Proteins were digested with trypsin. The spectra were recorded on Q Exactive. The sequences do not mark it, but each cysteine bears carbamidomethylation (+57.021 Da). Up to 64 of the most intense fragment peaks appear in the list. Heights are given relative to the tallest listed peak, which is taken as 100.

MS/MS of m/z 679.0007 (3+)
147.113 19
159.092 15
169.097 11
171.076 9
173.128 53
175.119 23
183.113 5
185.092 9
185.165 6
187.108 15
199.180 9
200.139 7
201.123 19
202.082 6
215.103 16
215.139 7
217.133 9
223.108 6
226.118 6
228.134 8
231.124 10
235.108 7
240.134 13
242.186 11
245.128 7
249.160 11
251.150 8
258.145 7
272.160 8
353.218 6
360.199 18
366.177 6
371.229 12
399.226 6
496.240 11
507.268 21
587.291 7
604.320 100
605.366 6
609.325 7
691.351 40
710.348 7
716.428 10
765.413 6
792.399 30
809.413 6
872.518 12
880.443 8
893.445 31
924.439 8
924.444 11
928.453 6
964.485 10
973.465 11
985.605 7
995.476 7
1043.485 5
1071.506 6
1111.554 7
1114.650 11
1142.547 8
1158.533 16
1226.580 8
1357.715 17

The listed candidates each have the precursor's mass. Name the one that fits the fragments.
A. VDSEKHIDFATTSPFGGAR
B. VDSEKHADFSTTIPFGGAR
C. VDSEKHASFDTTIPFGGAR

Answer: A
Series b and y, matched ions: 15 for A, 5 for B and 5 for C.

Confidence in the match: firm
Peak annotations: [(175.119, "y(1)"), (360.199, "y(4)"), (507.268, "y(5)"), (604.320, "y(6)"), (691.351, "y(7)"), (792.399, "y(8)"), (893.445, "y(9)"), (964.485, "y(10)"), (1111.554, "y(11)"), (1226.580, "y(12)"), (215.103, "b(2)"), (809.413, "b(7)"), (924.444, "b(8)"), (1071.506, "b(9)"), (1142.547, "b(10)"), (587.291, "y(6)-NH3"), (187.108, "a(2)"), (185.092, "SP internal"), (217.133, "PF-CO internal"), (240.134, "EK-H2O internal"), (245.128, "PF internal"), (251.150, "HI internal"), (258.145, "EK internal"), (366.177, "HID internal")]